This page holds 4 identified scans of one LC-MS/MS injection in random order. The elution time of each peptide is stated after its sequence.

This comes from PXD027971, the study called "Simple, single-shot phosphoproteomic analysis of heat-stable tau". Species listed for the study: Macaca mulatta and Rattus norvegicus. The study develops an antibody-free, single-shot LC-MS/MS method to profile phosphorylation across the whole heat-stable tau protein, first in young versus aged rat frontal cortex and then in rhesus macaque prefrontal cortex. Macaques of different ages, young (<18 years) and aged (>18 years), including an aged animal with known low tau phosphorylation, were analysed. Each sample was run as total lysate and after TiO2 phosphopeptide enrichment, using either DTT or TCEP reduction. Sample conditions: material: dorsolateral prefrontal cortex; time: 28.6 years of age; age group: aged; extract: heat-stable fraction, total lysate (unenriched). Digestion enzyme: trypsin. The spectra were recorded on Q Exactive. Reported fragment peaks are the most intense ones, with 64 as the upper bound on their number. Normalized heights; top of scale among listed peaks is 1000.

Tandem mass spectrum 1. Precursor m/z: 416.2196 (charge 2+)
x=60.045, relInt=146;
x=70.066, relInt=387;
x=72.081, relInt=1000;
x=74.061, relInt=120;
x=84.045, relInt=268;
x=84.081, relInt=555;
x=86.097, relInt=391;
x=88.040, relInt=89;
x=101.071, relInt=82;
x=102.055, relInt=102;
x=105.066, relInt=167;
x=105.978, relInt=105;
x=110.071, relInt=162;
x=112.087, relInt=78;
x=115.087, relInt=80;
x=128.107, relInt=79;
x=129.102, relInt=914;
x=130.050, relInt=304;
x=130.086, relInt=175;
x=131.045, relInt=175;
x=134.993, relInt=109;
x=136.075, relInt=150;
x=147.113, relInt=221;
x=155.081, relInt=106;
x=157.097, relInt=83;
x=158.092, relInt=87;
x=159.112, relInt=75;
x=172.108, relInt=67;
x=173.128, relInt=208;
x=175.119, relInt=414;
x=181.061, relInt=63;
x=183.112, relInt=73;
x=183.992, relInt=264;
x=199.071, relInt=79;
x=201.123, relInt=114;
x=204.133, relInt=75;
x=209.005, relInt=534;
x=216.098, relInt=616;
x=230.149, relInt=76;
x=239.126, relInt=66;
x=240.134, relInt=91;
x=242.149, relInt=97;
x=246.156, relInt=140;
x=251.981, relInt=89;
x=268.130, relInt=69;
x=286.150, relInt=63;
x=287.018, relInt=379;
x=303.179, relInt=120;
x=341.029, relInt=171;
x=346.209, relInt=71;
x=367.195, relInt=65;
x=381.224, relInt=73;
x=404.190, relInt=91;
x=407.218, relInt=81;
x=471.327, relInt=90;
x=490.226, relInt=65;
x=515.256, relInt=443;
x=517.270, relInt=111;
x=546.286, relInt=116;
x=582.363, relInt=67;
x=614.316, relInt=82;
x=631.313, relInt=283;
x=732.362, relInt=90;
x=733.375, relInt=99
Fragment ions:
- 175.119: y1+
- 404.190: y3+
- 517.270: y4+
- 631.313: y5+
- 732.362: y6+
- 201.123: b2+
- 158.092: y1-NH3+
- 183.112: b2-H2O+
- 173.128: a2+
- 407.218: precursor-H2O++
- 72.081: imm V
- 74.061: imm T
- 86.097: imm L/I
- 88.040: imm D
- 112.087: imm R-NH3
Plausible peptides:
1. VTNINDR, 99%
Eluted at 28.1 min

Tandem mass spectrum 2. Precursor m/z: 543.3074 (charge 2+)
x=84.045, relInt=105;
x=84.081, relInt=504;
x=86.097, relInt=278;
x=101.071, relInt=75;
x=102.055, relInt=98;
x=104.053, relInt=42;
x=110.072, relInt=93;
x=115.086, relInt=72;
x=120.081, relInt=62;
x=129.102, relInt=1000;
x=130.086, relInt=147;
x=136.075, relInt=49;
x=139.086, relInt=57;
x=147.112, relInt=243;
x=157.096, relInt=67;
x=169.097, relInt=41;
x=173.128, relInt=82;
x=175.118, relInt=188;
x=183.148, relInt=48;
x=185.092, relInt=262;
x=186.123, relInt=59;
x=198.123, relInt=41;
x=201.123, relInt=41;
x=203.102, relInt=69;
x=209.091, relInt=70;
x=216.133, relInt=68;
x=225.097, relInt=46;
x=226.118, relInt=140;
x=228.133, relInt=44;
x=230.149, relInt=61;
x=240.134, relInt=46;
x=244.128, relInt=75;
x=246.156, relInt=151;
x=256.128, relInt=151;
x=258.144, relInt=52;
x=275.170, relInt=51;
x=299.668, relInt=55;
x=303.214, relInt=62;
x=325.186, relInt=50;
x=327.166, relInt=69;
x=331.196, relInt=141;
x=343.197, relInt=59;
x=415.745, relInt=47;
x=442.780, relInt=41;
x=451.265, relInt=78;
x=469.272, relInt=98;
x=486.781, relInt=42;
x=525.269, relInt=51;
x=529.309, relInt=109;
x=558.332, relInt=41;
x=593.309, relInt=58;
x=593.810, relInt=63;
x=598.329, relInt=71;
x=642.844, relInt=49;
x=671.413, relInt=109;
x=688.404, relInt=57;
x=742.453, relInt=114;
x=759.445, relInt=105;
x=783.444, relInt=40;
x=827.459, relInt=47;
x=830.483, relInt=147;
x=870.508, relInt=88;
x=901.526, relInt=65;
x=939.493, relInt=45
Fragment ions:
- 147.112: y1+
- 275.170: y3+
- 688.404: y7+
- 759.445: y8+
- 830.483: y9+
- 415.745: y9++
- 901.526: y10+
- 451.265: y10++
- 486.781: y11++
- 185.092: b2+
- 256.128: b3+
- 327.166: b4+
- 939.493: b11+
- 129.102: y1-H2O+
- 130.086: y1-NH3+
- 201.123: y2-NH3+
- 258.144: y3-NH3+
- 157.096: a2+
- 228.133: a3+
- 84.081: imm K-NH3
- 86.097: imm L/I
Plausible peptides:
1. (ac)-AAAAASRGIGAK, 99%
Eluted at 48.5 min

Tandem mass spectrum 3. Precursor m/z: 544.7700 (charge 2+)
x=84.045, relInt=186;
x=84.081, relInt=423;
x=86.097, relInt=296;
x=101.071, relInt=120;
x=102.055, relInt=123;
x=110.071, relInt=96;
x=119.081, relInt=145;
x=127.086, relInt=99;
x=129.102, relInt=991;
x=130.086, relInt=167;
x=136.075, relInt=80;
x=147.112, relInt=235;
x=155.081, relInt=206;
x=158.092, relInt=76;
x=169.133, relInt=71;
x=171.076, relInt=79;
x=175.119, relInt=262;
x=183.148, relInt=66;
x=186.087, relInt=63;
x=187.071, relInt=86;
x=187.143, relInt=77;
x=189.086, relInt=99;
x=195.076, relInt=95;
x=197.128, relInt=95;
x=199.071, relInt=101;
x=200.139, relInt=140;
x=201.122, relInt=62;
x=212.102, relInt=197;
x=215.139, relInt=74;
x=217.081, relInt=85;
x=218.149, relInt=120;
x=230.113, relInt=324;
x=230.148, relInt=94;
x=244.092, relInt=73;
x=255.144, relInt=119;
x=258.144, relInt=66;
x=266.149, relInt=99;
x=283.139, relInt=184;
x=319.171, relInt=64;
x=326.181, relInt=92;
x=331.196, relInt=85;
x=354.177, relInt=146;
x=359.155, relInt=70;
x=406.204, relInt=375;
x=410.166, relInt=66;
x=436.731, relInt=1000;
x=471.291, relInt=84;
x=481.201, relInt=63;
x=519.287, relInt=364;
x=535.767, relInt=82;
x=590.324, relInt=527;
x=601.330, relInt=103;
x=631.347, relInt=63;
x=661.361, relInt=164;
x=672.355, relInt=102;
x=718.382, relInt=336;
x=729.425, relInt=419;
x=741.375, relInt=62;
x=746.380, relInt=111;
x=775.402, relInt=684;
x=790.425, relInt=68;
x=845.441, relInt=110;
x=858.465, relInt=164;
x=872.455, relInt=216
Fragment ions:
- 175.119: y1+
- 319.171: y3+
- 406.204: y4+
- 519.287: y5+
- 590.324: y6+
- 661.361: y7+
- 718.382: y8+
- 775.402: y9+
- 872.455: y10+
- 436.731: y10++
- 217.081: b2+
- 158.092: y1-NH3+
- 199.071: b2-H2O+
- 410.166: b5-H2O+
- 481.201: b6-H2O+
- 102.055: a1+
- 189.086: a2+
- 535.767: precursor-H2O++
- 127.086: internal PG-CO
- 155.081: internal PG
- 186.087: internal GGA
- 201.122: internal LS
- 212.102: internal PGG
- 283.139: internal PGGA
- 354.177: internal PGGAA
- 84.045: imm E-H2O
- 86.097: imm L/I
Plausible peptides:
1. ESPGGAALSSGR, 99%
Eluted at 42.3 min

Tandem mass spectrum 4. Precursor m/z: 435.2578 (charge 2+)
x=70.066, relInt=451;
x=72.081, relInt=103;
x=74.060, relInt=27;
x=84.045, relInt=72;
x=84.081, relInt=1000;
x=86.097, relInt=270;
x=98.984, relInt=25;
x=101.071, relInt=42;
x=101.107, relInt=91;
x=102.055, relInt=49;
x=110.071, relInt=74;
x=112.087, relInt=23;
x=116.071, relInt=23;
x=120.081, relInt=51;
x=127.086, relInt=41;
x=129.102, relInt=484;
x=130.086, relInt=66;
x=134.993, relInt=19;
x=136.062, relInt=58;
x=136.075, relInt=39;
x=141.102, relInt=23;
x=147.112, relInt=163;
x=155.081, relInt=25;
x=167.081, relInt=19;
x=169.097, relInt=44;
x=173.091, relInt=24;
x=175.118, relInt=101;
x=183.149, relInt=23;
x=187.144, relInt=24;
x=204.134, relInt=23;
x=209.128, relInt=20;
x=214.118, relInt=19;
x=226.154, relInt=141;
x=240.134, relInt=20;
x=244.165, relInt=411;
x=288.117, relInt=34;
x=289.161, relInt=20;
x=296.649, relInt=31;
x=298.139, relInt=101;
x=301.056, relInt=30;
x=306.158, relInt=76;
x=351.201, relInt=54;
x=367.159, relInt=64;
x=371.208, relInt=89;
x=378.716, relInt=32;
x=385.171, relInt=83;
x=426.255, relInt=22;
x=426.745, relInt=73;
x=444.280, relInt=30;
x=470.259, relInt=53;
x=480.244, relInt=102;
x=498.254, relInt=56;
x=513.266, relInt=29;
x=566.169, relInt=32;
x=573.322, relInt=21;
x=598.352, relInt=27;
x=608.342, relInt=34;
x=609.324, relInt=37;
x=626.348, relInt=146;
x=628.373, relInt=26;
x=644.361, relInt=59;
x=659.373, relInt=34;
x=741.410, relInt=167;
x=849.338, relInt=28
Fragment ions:
- 147.112: y1+
- 244.165: y2+
- 444.280: y4+
- 573.322: y5+
- 644.361: y6+
- 741.410: y7+
- 371.208: y7++
- 226.154: b2+
- 513.266: b5+
- 626.348: b6+
- 129.102: y1-H2O+
- 130.086: y1-NH3+
- 209.128: b2-NH3+
- 608.342: b6-H2O+
- 609.324: b6-NH3+
- 101.107: a1+
- 598.352: a6+
- 426.255: precursor-H2O++
- 426.745: precursor-NH3++
- 141.102: internal PA-CO
- 169.097: internal PA
- 288.117: internal AES
- 298.139: internal PAE
- 385.171: internal PAES
- 498.254: internal PAESI
- 70.066: imm P
- 84.045: imm E-H2O
- 84.081: imm K-NH3
- 86.097: imm L/I
- 102.055: imm E
Plausible peptides:
1. KPAESIPK, 99%
Eluted at 42.1 min